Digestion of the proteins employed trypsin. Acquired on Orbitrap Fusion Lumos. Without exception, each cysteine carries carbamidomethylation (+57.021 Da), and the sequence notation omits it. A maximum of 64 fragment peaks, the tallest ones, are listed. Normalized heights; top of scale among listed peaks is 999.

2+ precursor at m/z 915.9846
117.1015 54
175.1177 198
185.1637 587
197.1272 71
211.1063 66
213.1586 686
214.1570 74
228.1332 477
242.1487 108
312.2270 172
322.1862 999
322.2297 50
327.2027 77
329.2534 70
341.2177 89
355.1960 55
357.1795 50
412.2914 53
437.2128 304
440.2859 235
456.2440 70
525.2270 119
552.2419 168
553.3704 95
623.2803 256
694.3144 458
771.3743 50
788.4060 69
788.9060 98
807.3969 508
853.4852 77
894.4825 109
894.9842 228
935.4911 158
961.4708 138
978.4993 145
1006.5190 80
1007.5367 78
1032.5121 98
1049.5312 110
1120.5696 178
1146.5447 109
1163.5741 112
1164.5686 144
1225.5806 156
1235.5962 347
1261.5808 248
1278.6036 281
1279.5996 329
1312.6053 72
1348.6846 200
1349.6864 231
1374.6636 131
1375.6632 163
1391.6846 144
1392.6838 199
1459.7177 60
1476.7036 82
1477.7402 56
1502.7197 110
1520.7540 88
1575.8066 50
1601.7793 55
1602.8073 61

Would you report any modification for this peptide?
None to report.

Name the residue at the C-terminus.
Arginine [R].

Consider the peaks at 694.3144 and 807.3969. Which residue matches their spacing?
Difference 113.0825, in line with leucine or isoleucine (L/I) (residue mass 113.0841).

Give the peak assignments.
y1 (175.1177), y2 (322.1862), y3 (437.2128), y4 (552.2419), y5 (623.2803), y6 (694.3144), y7 (807.3969), b2 (213.1586), y14-NH3 (1601.7793), b9-NH3 (1007.5367), a2 (185.1637)

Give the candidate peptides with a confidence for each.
{"VILEIDNARLAADDFR": 0.99}

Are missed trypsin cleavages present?
1 altogether: after R9.

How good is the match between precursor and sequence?
m/z calculated: 915.9891. Resulting error: -4.9 ppm.

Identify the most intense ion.
m/z 322.1862, ion y2, the last 2 residues (FR), charge 1+.

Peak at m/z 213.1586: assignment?
The ion b2 accounts for m/z 213.1586: the first 2 residues (VI), charge 1+.